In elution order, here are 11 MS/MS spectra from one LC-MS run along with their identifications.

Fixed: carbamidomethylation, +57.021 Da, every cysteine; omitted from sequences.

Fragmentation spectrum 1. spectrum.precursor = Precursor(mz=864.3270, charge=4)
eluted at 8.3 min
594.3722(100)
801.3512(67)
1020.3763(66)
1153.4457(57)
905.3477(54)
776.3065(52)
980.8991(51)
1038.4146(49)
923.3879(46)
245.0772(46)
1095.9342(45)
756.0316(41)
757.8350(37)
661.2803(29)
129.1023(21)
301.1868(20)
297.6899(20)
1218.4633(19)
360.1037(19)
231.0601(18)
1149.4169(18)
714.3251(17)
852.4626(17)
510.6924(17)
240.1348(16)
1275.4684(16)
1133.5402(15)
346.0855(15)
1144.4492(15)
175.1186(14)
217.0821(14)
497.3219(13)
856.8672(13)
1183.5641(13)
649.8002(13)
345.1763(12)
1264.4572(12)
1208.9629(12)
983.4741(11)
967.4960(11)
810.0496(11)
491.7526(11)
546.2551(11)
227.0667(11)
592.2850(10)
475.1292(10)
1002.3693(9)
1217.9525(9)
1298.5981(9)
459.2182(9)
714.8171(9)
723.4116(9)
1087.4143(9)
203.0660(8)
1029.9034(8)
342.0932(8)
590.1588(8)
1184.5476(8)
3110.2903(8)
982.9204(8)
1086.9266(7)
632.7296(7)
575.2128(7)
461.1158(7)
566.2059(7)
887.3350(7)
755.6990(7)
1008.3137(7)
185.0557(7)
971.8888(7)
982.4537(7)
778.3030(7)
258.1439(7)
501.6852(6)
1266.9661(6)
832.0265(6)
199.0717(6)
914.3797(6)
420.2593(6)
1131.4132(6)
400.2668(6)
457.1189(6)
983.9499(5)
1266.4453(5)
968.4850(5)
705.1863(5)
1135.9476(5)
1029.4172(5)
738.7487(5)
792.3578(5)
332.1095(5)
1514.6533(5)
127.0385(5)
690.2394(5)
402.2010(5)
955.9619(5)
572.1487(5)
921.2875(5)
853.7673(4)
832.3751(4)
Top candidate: KESGGSDDEDEDDDDDESSEDSEDEEPPPKR (99%)
Ions assigned: y5 594.3722 | y14(2+) 801.3512 | b10 1020.3763 | y20(2+) 1153.4457 | b9 905.3477 | b8 776.3065 | y17(2+) 980.8991 | y18(2+) 1038.4146 | y16(2+) 923.3879 | internal DE 245.0772 | y19(2+) 1095.9342 | y13(2+) 757.8350 | b7 661.2803 | y5(2+) 297.6899 | y21(2+) iso1 1218.4633 | internal DDE 360.1037 | internal DD 231.0601 | b11 1149.4169 | y12(2+) 714.3251 | y7 852.4626 | b10(2+) 510.6924 | b2-18 240.1348 | y22(2+) 1275.4684 | y20-18(2+) 1144.4492 | y1 175.1186 | internal ES 217.0821 | y4 497.3219 | y15-18(2+) 856.8672 | y10 1183.5641 | y11(2+) 649.8002 | b3 345.1763 | b12 1264.4572 | y21-18(2+) 1208.9629 | y8 967.4960 | b6 546.2551 | internal DE-18 227.0667 | y10(2+) 592.2850 | internal DDED 475.1292 | b10-18 1002.3693 | y21(2+) 1217.9525 | y11 1298.5981 | b5 459.2182 | y6 723.4116 | y19-17(2+) 1087.4143 | internal SD 203.0660 | y18-17(2+) 1029.9034 | internal DDE-18 342.0932 | y19-18(2+) 1086.9266 | b12(2+) 632.7296 | b11(2+) 575.2128 | internal DDDD 461.1158 | b11-18(2+) 566.2059 | b9-18 887.3350 | internal SD-18 185.0557 | y17-18(2+) 971.8888 | b2 258.1439 | b10-18(2+) 501.6852 | y22-17(2+) 1266.9661 | internal ES-18 199.0717 | y16-18(2+) 914.3797 | internal PPPK 420.2593 | b11-18 1131.4132 | y3 400.2668 | y22-18(2+) 1266.4453 | y18-18(2+) 1029.4172 | b14-18(2+) 738.7487 | y14-18(2+) 792.3578 | internal DES 332.1095 | y13 1514.6533 | b13(2+) 690.2394 | b4 402.2010 | b16-18(2+) 853.7673

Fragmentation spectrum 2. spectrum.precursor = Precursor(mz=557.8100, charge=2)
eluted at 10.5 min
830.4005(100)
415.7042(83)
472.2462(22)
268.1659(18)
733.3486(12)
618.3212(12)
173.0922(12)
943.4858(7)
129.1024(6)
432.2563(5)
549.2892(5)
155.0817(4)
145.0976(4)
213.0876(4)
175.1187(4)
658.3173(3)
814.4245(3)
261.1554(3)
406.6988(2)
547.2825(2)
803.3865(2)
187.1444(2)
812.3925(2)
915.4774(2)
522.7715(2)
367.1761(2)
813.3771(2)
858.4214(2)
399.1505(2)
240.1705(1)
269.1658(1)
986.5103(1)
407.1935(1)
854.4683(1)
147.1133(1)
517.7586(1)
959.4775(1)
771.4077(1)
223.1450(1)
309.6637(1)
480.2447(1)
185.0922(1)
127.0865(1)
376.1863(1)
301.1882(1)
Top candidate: KATPEIVDNK (90%)
Ions assigned: y1-18 129.1024 | parent-17(2+) 549.2892 | y7 814.4245 | y2 261.1554 | y8 915.4774 | y9 986.5103 | b8 854.4683 | y1 147.1133 | y3 376.1863 | b3 301.1882
Further peaks fit a co-eluting peptide: ATLPDADKER, charge 2, m/z 558.29; its peaks: b2 173.0922 | y1 175.1187 | y3 432.2563 | y4 547.2825 | y5 618.3212 | y6 733.3486 | y7 830.4005 | y8 943.4858

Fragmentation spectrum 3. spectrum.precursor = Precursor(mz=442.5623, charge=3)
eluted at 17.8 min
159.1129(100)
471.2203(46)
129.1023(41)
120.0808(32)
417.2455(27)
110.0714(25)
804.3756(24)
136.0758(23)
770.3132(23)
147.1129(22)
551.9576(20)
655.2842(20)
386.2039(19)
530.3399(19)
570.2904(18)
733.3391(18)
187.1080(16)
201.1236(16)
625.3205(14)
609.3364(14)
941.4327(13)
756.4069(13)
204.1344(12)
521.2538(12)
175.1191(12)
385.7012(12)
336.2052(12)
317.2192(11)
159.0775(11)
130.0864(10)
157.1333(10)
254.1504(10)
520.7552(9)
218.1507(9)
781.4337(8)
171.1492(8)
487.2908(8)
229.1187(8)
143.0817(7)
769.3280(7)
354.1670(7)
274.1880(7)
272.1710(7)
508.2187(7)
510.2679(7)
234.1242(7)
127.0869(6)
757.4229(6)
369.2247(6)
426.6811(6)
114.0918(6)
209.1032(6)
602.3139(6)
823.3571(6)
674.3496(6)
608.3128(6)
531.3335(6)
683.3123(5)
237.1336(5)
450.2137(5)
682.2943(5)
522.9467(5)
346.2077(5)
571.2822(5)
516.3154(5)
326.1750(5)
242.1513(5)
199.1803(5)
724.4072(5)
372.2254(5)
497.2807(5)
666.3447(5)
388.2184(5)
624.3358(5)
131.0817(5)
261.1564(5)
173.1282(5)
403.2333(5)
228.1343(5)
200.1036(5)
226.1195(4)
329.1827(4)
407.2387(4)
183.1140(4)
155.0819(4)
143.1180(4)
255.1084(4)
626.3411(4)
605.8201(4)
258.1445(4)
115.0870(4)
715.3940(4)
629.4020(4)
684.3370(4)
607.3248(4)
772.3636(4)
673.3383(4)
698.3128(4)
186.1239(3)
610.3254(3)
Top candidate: SVVVHAGEDDLGK (99%)
Ions assigned: y3(2+) 159.1129 | y9(2+) 471.2203 | y1-18 129.1023 | H immonium 110.0714 | y8 804.3756 | y1 147.1129 | y11(2+) 570.2904 | y7 733.3391 | b2 187.1080 | y9 941.4327 | y2 204.1344 | internal VVH 336.2052 | y3 317.2192 | y1-17 130.0864 | y10(2+) 520.7552 | internal VVHA 407.2387 | y2-18 186.1239

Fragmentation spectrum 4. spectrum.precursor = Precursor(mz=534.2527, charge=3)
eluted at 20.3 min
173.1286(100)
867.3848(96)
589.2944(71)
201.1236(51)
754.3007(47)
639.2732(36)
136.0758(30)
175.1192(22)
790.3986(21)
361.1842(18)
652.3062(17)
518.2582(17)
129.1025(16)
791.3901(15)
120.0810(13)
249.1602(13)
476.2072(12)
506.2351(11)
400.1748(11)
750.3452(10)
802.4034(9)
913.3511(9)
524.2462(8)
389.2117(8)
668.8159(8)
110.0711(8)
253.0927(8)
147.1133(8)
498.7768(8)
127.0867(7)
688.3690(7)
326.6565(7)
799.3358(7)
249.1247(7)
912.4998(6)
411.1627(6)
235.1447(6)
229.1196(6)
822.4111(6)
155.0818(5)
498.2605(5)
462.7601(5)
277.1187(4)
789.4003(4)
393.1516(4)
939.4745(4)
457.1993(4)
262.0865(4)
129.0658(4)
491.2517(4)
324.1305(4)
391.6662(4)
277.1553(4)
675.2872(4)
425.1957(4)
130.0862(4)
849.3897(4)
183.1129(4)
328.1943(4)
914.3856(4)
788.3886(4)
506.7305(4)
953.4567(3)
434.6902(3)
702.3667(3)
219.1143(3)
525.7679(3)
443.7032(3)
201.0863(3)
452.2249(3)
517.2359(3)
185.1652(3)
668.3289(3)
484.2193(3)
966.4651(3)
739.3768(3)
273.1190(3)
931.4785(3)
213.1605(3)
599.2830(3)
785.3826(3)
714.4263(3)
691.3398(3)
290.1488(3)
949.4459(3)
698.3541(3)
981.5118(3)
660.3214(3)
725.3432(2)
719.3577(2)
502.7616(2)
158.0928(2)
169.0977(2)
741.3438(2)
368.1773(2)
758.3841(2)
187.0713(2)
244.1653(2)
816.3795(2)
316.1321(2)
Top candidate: DHASIQM[Oxidation]NVAEVDR (99%)
Ions assigned: y5 589.2944 | y1 175.1192 | b6 652.3062 | y4 518.2582 | b5-18 506.2351 | b7(2+) 400.1748 | y7 802.4034 | b5 524.2462 | y3 389.2117 | H immonium 110.0711 | b2 253.0927 | y6 688.3690 | b6(2+) 326.6565 | b7 799.3358 | b4 411.1627 | b4-18 393.1516 | b8(2+) 457.1993 | b3 324.1305 | b8-64 849.3897 | b9(2+) 506.7305 | y2-17 273.1190 | y7-17 785.3826 | y2 290.1488 | y8 949.4459 | y1-17 158.0928

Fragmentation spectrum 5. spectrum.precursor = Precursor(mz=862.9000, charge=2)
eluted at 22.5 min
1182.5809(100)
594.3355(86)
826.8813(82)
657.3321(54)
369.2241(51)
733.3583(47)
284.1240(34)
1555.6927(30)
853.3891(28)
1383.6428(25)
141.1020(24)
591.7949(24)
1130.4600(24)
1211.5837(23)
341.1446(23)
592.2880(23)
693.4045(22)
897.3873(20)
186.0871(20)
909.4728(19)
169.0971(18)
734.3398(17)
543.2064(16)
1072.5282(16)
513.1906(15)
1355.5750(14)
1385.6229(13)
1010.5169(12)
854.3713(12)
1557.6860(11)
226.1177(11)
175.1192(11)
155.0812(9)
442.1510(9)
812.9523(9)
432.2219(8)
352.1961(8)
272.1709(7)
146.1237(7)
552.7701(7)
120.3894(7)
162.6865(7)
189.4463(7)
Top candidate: APGNGDGGSTSETPQPPR (90%)
Ions assigned: y5 594.3355 | y3 369.2241 | a2 141.1020 | b2 169.0971 | y14 1385.6229 | parent-17(2+) 854.3713 | b3 226.1177 | y1 175.1192 | y3-17 352.1961 | y2 272.1709

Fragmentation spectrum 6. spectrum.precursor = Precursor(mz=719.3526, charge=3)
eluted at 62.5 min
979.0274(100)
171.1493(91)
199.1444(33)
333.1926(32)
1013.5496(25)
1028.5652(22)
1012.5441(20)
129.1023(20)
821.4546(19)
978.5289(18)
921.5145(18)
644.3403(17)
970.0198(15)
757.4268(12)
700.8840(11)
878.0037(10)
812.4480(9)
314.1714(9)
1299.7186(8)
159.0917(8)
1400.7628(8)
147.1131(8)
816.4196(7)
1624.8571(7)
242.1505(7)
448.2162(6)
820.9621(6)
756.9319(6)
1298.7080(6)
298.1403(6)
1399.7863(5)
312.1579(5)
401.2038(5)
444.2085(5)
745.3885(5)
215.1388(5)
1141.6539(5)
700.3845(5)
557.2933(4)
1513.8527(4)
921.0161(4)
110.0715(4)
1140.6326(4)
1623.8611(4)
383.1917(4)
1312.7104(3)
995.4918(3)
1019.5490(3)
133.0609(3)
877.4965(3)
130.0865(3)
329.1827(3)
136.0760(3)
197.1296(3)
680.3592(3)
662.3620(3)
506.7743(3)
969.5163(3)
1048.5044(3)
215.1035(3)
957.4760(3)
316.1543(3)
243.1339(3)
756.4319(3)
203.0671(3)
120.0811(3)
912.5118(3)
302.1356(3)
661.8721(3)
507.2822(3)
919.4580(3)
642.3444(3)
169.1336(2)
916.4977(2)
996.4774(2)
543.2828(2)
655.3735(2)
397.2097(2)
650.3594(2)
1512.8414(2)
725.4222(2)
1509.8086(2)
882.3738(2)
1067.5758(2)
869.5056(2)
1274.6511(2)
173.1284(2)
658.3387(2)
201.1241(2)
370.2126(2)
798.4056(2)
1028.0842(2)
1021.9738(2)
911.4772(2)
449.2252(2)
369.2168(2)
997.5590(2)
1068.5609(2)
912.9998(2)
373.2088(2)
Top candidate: IEECNHVLIEETDQLWK (90%)
Ions assigned: y2 333.1926 | y1-18 129.1023 | W immonium 159.0917 | y1 147.1131 | y13 1624.8571 | a2 215.1388 | H immonium 110.0715 | y1-17 130.0865 | y8 1048.5044 | b2 243.1339 | y7 919.4580 | b16-18(2+) 996.4774 | b7 882.3738 | y10 1274.6511 | y16(2+) 1021.9738
Further peaks fit a co-eluting peptide: VVDSLQLTGTKPVATPVDWK, charge 3, m/z 718.73; its peaks: b2 199.1444 | b3 314.1714 | b4 401.2038 | y3 448.2162 | b6 642.3444 | y5 644.3403 | y6 745.3885 | y9 1012.5441 | y12 1298.7080 | y14 1512.8414

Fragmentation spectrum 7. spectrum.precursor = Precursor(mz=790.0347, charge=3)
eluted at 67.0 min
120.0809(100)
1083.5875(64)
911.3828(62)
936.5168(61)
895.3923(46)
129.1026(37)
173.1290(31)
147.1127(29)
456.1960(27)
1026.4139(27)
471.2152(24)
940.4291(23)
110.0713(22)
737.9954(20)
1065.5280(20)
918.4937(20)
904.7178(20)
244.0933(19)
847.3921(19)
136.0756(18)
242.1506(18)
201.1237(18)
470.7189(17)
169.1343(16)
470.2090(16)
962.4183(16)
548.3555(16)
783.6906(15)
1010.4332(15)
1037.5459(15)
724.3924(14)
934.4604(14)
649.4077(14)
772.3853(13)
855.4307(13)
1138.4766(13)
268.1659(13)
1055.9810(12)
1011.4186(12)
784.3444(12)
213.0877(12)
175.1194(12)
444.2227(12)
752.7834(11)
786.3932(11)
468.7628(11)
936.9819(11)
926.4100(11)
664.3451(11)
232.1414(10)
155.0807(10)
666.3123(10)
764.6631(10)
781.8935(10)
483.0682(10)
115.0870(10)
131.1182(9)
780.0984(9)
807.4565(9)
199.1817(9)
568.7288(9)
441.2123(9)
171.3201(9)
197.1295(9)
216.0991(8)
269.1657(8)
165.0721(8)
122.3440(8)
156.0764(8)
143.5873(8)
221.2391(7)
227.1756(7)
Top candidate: ILAHLTGTEFMQDPDEEFM[Oxidation]K (98%)
Ions assigned: F immonium 120.0809 | b10 1083.5875 | y7 911.3828 | b9 936.5168 | y1-18 129.1026 | y1 147.1127 | y7(2+) 456.1960 | y8 1026.4139 | H immonium 110.0713 | b9-18 918.4937 | y8-64 962.4183 | b5 548.3555 | b6 649.4077 | b9(2+) 468.7628 | a2 199.1817 | y9-18(2+) 568.7288 | y3 441.2123 | b2 227.1756

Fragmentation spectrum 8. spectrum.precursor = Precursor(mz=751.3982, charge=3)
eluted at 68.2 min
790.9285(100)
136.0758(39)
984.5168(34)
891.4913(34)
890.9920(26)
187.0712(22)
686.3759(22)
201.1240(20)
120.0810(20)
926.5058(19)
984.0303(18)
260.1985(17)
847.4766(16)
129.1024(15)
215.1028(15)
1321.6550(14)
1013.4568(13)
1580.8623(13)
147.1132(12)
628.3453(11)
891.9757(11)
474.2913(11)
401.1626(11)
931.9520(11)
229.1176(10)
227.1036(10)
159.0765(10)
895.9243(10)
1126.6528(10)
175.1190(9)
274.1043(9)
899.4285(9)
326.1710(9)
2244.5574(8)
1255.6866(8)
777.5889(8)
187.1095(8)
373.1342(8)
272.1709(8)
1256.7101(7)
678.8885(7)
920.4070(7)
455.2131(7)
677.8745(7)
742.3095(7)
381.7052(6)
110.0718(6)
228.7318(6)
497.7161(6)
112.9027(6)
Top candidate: ADVDASLPEVEGGVKVPDVDIK (99%)
Ions assigned: y15(2+) 790.9285 | y17(2+) iso1 891.4913 | y17(2+) 890.9920 | b2 187.0712 | y6 686.3759 | internal SL 201.1240 | y18(2+) 926.5058 | y19(2+) 984.0303 | y2 260.1985 | y16(2+) 847.4766 | y1-18 129.1024 | internal DV 215.1028 | y15 1580.8623 | y1 147.1132 | y12(2+) 628.3453 | y4 474.2913 | b4 401.1626 | internal EV 229.1176 | internal PE 227.1036 | a2 159.0765 | y11 1126.6528 | internal DAS 274.1043 | internal PEV 326.1710 | y12 1255.6866 | internal DV-28 187.1095 | internal PEVE 455.2131 | y13(2+) 677.8745

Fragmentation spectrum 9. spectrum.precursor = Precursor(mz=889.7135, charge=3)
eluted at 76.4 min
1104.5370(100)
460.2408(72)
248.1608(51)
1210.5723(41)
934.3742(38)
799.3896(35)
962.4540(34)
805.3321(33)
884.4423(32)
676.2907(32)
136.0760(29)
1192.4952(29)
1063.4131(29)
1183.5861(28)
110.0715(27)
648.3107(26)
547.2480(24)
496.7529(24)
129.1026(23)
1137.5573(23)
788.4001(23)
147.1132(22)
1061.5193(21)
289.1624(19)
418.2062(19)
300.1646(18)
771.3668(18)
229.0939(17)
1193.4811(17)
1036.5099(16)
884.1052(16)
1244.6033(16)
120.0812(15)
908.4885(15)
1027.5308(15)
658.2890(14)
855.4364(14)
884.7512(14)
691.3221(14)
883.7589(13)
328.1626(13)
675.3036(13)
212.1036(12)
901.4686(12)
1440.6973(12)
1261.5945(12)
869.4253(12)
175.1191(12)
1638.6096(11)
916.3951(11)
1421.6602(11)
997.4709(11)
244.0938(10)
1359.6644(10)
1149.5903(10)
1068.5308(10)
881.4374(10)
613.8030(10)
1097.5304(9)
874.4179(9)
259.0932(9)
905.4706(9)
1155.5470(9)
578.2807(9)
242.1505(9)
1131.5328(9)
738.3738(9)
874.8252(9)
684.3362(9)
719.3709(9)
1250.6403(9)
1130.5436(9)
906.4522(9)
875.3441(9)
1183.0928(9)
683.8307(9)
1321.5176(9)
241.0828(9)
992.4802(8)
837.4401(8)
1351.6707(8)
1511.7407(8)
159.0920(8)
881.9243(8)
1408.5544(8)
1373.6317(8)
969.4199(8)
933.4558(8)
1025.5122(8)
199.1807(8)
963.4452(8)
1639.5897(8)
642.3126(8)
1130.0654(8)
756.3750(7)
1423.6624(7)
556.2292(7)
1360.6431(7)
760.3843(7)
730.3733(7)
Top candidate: GGNVFEALIQDDSEEEEEEEENR (99%)
Ions assigned: y7 934.3742 | y6 805.3321 | b9-17 884.4423 | y5 676.2907 | y8 1063.4131 | y4 547.2480 | b8 788.4001 | y2 289.1624 | y3 418.2062 | a4 300.1646 | b8-17 771.3668 | b3 229.0939 | F immonium 120.0812 | b7-17 658.2890 | b4 328.1626 | b7 675.3036 | b9 901.4686 | y1 175.1191 | y13 1638.6096 | y14-18(2+) 874.8252 | y10 1321.5176 | y11 1408.5544
Further peaks fit a co-eluting peptide: AEAHFSLVHYAGTVDYSVSGWLEK, charge 3, m/z 889.44; its peaks: y1 147.1132 | y6 719.3709 | b8 855.4364 | y8 905.4706 | y9 1068.5308 | y13 1440.6973 | y14 1511.7407

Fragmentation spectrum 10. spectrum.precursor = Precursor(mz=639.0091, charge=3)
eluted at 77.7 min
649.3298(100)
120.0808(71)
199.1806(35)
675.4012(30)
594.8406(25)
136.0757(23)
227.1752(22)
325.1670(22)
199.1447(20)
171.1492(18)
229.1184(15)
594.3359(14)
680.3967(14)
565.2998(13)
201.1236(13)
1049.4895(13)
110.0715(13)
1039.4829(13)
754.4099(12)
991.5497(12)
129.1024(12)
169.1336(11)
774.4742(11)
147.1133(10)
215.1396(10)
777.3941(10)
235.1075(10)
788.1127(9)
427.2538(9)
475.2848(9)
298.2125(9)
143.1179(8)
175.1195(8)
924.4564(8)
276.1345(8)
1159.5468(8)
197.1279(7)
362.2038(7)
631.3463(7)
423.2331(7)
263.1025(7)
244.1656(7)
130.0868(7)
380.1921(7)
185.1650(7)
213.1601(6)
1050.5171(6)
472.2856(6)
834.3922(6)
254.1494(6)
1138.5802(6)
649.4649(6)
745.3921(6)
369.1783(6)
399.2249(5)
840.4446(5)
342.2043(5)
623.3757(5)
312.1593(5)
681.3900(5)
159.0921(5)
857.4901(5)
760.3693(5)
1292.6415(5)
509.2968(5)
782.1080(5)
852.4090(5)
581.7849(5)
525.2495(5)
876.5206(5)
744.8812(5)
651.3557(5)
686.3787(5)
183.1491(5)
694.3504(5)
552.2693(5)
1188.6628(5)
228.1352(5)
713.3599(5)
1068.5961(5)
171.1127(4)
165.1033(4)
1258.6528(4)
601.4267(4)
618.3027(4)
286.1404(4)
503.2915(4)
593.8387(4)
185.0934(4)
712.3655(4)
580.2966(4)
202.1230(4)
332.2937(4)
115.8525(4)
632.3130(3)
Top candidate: VVVEPVGPVDFQPETFR (90%)
Ions assigned: y5 649.3298 | F immonium 120.0808 | y5(2+) 325.1670 | b2 199.1447 | a2 171.1492 | b7 680.3967 | internal PVGPVD 565.2998 | y8 1039.4829 | b10 991.5497 | y6 777.3941 | b4 427.2538 | b3 298.2125 | y1 175.1195 | y7 924.4564 | y3 423.2331 | y6-18(2+) 380.1921 | internal PVG 254.1494 | internal GPVD 369.1783 | b6 623.3757 | y6-17 760.3693 | y11 1292.6415 | b9 876.5206 | y13(2+) 744.8812 | y4 552.2693 | y10(2+) 618.3027 | y5-17 632.3130
Further peaks fit a co-eluting peptide: IILDGLDADNTVTVIAGSK, charge 3, m/z 639.02; its peaks: y1 147.1133 | b2 227.1752 | y4 362.2038 | y5 475.2848 | y7 675.4012 | y8 774.4742

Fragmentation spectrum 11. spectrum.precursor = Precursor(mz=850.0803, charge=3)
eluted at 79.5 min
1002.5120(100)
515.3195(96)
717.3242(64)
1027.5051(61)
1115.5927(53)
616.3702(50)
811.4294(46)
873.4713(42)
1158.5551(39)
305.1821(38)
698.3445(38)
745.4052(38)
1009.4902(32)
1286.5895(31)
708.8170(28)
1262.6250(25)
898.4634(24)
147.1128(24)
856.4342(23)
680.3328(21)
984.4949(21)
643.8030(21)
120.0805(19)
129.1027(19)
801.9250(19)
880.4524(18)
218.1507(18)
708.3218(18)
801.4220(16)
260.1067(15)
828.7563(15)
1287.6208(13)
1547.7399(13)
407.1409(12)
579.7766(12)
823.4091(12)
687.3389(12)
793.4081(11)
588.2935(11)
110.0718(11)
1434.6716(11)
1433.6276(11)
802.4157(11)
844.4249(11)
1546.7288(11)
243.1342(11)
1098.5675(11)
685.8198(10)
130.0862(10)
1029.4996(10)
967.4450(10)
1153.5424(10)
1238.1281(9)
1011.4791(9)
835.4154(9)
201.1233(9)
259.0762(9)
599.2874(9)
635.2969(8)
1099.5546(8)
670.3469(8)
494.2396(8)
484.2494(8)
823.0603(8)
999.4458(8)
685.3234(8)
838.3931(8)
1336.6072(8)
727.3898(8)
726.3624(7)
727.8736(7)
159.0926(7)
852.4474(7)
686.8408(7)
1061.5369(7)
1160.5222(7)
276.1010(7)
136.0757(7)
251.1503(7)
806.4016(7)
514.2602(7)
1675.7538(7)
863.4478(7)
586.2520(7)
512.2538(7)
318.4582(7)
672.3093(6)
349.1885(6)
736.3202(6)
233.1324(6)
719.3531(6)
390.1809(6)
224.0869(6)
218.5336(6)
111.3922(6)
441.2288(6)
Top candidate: SSISHSVLSEMQM[Oxidation]IEQETPLSAK (99%)
Ions assigned: y9 1002.5120 | y5 515.3195 | b13(2+) 717.3242 | b10 1027.5051 | y10 1115.5927 | y6 616.3702 | b8 811.4294 | y8 873.4713 | b11 1158.5551 | y3 305.1821 | b7 698.3445 | y7 745.4052 | b10-18 1009.4902 | b12 1286.5895 | b13-17(2+) 708.8170 | y11 1262.6250 | b9 898.4634 | y1 147.1128 | y8-17 856.4342 | b7-18 680.3328 | y9-18 984.4949 | b12(2+) 643.8030 | y1-18 129.1027 | b9-18 880.4524 | y2 218.1507 | b13-18(2+) 708.3218 | internal MQ 260.1067 | b14 iso1 1547.7399 | internal MQM[Oxidation] 407.1409 | b11(2+) 579.7766 | y12-17(2+) 687.3389 | b8-18 793.4081 | H immonium 110.0718 | b13 1433.6276 | b14 1546.7288 | internal IE 243.1342 | y10-17 1098.5675 | y1-17 130.0862 | y2-17 201.1233 | b6 599.2874 | b12-17(2+) 635.2969 | b5-18 494.2396 | a5 484.2494 | b15(2+) 838.3931 | y7-18 727.3898 | y12-18(2+) 686.8408 | internal QM[Oxidation] 276.1010 | b10(2+) 514.2602 | b15 1675.7538 | b5 512.2538

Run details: Species of origin: Mus musculus. Nuclear/cytoplasmic protein kit extraction, sonication, acetone precipitation, trypsin digestion, DTT/IAA; nanoLC (EASY-nLC 1200, 25 cm C18, 90 min gradient) on Orbitrap Exploris 480 with FAIMS (-45/-65 V), DDA top-25 HCD. Sample conditions: material: primary myoblasts; genotype: floxed control (Tnf flox); time: 2 days differentiation; extract: nuclear protein fraction. Proteins were proteolysed with trypsin. Instrument used: Orbitrap Exploris 480. Fragmentation used: HCD.